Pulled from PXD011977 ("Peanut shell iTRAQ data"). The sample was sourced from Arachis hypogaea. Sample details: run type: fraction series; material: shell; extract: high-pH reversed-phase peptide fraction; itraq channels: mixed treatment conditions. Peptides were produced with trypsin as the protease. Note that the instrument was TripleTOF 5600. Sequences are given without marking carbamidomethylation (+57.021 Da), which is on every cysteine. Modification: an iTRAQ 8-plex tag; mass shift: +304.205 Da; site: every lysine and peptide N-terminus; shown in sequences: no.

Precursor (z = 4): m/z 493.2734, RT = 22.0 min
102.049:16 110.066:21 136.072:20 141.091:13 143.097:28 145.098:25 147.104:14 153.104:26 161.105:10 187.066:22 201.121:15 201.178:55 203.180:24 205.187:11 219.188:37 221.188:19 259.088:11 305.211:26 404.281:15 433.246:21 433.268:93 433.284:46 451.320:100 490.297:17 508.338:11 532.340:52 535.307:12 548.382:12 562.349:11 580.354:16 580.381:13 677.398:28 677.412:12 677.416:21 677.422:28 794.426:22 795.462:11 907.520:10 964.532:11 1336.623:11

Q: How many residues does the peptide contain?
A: A total of 12 residues.

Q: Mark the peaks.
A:
451.320,y1 +K
580.354,y2 +E
677.412,y3 +P
433.268,b1 +Q
532.340,b2 +V
794.426,b4 +FD
907.520,b5 +L
964.532,b6 +G
562.349,y2-H2O
305.211,intact tag

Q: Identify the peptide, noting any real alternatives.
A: QVFDLGEEAPEK
ID confidence: very high, 99%

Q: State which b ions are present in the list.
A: b1, b2, b4, b5 and b6.